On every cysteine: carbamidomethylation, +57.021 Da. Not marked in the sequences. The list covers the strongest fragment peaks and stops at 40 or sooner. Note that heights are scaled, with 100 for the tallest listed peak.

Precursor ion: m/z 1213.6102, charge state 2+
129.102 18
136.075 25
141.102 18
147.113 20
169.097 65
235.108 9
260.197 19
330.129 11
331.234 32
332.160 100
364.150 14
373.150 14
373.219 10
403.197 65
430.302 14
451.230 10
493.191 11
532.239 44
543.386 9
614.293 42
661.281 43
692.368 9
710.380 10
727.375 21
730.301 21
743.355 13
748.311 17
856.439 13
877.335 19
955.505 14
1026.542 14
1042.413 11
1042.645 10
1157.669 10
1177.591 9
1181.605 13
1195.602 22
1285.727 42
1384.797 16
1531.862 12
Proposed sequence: (+26)-AAYAEESM(ox)FVGADKLEELVALK
Match probability: 0.90
Not ruled out: none
Calculated monoisotopic mass: 2425.2087 Da
Precursor mass error: -1.2 ppm
Bond coverage: 16 of 21
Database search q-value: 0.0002
Precursor neutral mass: 2425.206 Da
Annotated peaks:
- y_1-H2O, 129.102
- imm. Y, 136.075
- a_2, 141.102
- y_1, 147.113
- b_2, 169.097
- internal AY, 235.108
- y_2, 260.197
- internal AEE, 330.129
- y_3, 331.234
- b_3, 332.160
- internal YAE, 364.150
- b_4, 403.197
- y_4, 430.302
- internal YAEE, 493.191
- b_5, 532.239
- y_5, 543.386
- b_6, 661.281
- b_7-H2O, 730.301
- b_7, 748.311
- b_8-H2O, 877.335
- b_9, 1042.413
- y_9, 1042.645
- y_10, 1157.669
- precursor-CH4SO++, 1181.605
- y_12, 1285.727
- y_13, 1384.797
- y_14, 1531.862

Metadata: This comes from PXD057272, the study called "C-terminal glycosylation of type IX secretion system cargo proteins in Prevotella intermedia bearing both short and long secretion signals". The sample was sourced from Prevotella intermedia ATCC 25611 = DSM 20706. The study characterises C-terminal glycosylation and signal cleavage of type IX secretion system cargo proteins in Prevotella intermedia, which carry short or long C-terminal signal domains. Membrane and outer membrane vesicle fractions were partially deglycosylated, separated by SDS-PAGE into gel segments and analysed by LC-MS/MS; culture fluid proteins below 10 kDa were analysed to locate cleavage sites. Sample conditions: strain: ATCC 25611; medium: brain-heart infusion and tryptic soy broth with hemin, vitamin K and cysteine; time: 24 h growth. Digest: trypsin. These spectra were measured on Orbitrap Fusion Lumos.